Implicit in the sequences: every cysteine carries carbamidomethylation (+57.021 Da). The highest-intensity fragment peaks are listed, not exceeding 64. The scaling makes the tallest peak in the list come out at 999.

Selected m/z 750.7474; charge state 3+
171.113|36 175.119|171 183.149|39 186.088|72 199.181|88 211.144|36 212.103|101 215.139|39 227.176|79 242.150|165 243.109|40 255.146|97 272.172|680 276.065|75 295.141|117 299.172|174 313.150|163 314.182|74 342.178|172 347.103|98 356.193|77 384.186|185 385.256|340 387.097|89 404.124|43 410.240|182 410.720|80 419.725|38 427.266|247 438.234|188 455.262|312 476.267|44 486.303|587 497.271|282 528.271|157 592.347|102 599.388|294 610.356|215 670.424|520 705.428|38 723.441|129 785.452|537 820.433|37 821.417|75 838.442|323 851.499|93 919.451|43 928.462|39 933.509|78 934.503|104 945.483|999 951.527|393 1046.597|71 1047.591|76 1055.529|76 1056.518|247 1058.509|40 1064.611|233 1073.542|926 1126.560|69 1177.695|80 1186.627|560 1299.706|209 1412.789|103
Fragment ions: 175.119 y1, 272.172 y2, 385.256 y3, 486.303 y4, 599.388 y5, 670.424 y6, 785.452 y7, 945.483 y8, 1073.542 y9, 1186.627 y10, 1299.706 y11, 1412.789 y12, 171.113 b2, 299.172 b3, 356.193 b4, 455.262 b5, 838.442 b9, 951.527 b10, 1064.611 b11, 1177.695 b12, 255.146 y2-NH3, 928.462 y8-NH3, 1055.529 y9-H2O, 1056.518 y9-NH3, 528.271 y9-H2O²⁺, 438.234 b5-NH3, 820.433 b9-H2O, 821.417 b9-NH3, 933.509 b10-H2O, 934.503 b10-NH3, 1046.597 b11-H2O, 1047.591 b11-NH3, 427.266 a5, 183.149 int LP-CO, 186.088 int GQ, 199.181 int LL-CO, 211.144 int LP, 212.103 int PN, 215.139 int LT, 227.176 int LL, 242.150 int LQ, 243.109 int GQG, 276.065 int CD, 295.141 int PNT-H2O, 313.150 int PNT, 342.178 int GQGV, 347.103 int CDA, 384.186 int PNTA, 404.124 int QCD, 497.271 int PNTAL, 610.356 int PNTALL
Match: IGQGVPNTALLLQCDALTLPR (very strong)
Elemental formula: C98H168N28O30S
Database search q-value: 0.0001
Order taken from the database: I1-G2, P6-A9

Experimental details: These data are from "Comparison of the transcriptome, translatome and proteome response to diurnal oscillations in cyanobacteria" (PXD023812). The origin of the sample is Synechocystis sp. PCC 6803 substr. GT-I. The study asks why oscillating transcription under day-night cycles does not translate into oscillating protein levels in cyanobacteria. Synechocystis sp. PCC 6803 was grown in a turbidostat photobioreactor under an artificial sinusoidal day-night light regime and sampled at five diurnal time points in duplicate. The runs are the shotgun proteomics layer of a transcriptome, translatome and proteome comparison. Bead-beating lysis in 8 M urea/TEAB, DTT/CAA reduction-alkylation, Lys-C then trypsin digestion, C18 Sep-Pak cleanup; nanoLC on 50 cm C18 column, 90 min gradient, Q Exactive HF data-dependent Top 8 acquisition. Recorded for this sample: strain: PCC 6803 substrain GT-I; material: cells; medium: BG-11; setting: turbidostat photobioreactor, artificial day-night light regime, 7% CO2. Digestion was done with trypsin. Instrument: Q Exactive HF (fragmentation by HCD).